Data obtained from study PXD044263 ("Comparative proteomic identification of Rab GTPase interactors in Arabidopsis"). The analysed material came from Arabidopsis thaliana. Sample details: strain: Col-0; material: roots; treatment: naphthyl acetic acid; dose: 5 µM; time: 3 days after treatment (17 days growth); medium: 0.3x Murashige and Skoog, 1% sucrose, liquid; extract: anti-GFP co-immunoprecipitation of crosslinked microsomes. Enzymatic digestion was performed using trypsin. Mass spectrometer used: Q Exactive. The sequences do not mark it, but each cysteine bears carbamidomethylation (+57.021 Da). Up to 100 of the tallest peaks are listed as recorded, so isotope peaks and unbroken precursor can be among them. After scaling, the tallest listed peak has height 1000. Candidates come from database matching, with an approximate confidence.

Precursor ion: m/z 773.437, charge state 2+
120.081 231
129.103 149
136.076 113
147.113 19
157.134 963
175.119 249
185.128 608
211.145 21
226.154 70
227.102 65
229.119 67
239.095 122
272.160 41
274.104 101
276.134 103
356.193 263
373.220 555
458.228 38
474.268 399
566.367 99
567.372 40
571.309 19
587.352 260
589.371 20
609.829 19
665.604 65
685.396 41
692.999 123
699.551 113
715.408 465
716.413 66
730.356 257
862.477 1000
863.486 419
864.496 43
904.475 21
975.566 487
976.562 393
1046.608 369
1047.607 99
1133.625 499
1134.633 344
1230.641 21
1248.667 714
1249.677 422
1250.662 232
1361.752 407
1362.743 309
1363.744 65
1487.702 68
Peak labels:
175.119	y1
373.220	y3
474.268	y4
587.352	y5
715.408	y6
862.477	y7
975.566	y8
1046.608	y9
1133.625	y10
1248.667	y11
1361.752	y12
185.128	b2
571.309	b6
356.193	y3-NH3
1230.641	y11-H2O
157.134	a2
229.119	int(LD)
272.160	int(SAL)
274.104	int(DSA)
276.134	int(FQ)
120.081	immonium F
716.413	y6 13C
863.486	y7 13C
864.496	y7 13C2
976.562	y8 13C
1047.607	y9 13C
1134.633	y10 13C
1249.677	y11 13C
Best candidate: AILDSALFQLTPTR, almost certain, 99%
Mods: none; Bonds covered: 11 of 13; Neutral mass: 1544.859 Da